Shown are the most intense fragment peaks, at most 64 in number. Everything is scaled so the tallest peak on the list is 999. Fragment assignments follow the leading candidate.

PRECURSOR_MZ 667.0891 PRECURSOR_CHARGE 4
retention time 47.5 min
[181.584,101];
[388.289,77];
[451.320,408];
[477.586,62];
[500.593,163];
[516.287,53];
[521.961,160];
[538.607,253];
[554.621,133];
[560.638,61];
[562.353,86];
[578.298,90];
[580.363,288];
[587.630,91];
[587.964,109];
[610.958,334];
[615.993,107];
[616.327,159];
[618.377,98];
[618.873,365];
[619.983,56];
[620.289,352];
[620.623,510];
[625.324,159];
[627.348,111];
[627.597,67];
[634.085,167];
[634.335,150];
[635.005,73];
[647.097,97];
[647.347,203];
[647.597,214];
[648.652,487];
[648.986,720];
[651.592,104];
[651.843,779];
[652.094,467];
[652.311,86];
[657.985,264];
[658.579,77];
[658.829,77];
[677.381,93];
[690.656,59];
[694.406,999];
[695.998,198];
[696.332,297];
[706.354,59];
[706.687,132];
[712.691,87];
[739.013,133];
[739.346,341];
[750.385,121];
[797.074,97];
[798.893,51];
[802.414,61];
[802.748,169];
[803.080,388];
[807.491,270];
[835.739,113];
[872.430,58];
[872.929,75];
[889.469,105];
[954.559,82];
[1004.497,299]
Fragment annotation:
- y1+, 451.320
- b9+++, 477.586
- y10+++, 554.621
- y2-H2O+, 562.353
- y2+, 580.363
- b12+++, 620.289
- b12+++ isotope, 620.623
- b13+++, 657.985
- y3-NH3+, 677.381
- y3+, 694.406
- b14+++, 695.998
- b14+++ isotope, 696.332
- b15+++, 739.013
- b15+++ isotope, 739.346
- b10-H3PO4++, 750.385
- y4+, 807.491
- b5+, 889.469
- y5+, 954.559
- b6+, 1004.497
Best candidate: (+304.21)-NQNVEDRRNS(+79.97)NFINEK(+304.21)
How sure: 0.99
Other contenders: none in contention
Molecular formula: C96[13C]14H180N31[15N]4O39P
Calculated monoisotopic mass: 2664.3266 Da
Intensity explained: 40%
Organism: Plasmodium falciparum
Measured neutral mass: 2664.327 Da
Order taken from the database: N1-E5, R7-N9, S10-N11

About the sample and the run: Taxonomy: Plasmodium falciparum 3D7. Enzyme used for proteolysis: trypsin. Acquired on Orbitrap Eclipse with CID.